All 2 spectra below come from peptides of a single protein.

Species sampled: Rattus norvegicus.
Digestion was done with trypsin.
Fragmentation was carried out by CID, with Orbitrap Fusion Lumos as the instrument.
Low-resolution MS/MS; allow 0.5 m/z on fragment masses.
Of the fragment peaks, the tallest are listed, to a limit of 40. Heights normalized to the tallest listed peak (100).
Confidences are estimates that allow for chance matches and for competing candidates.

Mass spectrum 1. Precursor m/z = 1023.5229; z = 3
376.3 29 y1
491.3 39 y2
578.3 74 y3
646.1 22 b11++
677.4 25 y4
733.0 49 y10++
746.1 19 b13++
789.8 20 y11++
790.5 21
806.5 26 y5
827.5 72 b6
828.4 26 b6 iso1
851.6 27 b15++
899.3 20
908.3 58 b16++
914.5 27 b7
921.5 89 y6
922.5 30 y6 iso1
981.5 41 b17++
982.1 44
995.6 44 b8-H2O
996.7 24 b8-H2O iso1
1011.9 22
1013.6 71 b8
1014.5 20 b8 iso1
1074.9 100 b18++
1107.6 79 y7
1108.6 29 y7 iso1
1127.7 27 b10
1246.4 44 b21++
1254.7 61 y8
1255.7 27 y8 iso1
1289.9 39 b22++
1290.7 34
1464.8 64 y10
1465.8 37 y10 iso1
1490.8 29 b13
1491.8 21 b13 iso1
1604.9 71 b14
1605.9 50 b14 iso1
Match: [+229.1629]-LQGDALSVGGYEANPIFWDEVSDK[+229.1629]
Est. probability: 0.99

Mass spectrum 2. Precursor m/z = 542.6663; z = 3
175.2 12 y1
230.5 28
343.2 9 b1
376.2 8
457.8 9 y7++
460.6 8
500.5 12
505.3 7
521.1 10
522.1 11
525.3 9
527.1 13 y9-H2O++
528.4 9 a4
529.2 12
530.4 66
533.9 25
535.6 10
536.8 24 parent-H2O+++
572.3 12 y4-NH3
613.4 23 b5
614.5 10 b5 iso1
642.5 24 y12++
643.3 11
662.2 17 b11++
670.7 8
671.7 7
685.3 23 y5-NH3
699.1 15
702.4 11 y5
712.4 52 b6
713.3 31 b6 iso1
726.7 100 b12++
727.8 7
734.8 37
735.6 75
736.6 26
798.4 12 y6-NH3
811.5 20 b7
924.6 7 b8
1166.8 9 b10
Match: [+229.1629]-LGVGGVVLLERER
Est. probability: 0.99

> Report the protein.
Sarcosine dehydrogenase, mitochondrial (Sardh, Q64380).

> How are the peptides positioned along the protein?
LGVGGVVLLERER (89-101), LQGDALSVGGYEANPIFWDEVSDK (322-345).

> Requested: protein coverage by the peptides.
They account for 37 of the protein's 919 residues (4%).